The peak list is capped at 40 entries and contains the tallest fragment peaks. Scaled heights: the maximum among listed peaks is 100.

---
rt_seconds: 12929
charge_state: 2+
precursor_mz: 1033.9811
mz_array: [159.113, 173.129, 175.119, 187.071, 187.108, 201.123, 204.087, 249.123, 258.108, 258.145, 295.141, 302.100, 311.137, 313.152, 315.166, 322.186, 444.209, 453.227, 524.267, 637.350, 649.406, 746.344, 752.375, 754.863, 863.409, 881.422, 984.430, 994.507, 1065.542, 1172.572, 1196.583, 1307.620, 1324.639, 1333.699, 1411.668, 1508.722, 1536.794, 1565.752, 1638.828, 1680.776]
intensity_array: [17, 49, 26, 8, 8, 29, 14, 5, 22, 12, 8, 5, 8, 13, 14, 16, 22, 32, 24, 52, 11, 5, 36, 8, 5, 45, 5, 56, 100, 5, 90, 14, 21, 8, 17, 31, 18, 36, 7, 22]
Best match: SIGEDGPSQMALEDLAMFR (confidence 0.99)
Molecular formula: C87H139N23O31S2
Calculated monoisotopic mass: 2065.9449 Da
Mass error: +1.3 ppm
Matched intensity: 82%
Source protein: Transketolase (TKT, P29401)
Protein positions: 420-438
Organism: Homo sapiens
Residues whose order the peaks leave open: S1-I2
Fragment assignments:
* 173.129 = a2
* 175.119 = y1
* 187.071 = internal GE
* 201.123 = b2
* 258.145 = b3
* 295.141 = internal PSQ-H2O
* 302.100 = internal GED
* 313.152 = internal PSQ
* 322.186 = y2
* 453.227 = y3
* 524.267 = y4
* 637.350 = y5
* 746.344 = y13-NH3(2+)
* 752.375 = y6
* 754.863 = y13(2+)
* 863.409 = y7-H2O
* 881.422 = y7
* 994.507 = y8
* 1065.542 = y9
* 1196.583 = y10
* 1307.620 = y11-NH3
* 1324.639 = y11
* 1411.668 = y12
* 1508.722 = y13
* 1565.752 = y14
* 1680.776 = y15

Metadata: The sample was prepared from Homo sapiens. Conditions of this sample: material: colon mucosa biopsy (sigmoid); clinical group: ulcerative colitis (non-inflamed tissue); method: nanoLC C18, Q Exactive Plus, positive DDA, label-free. Fragmentation was done with HCD.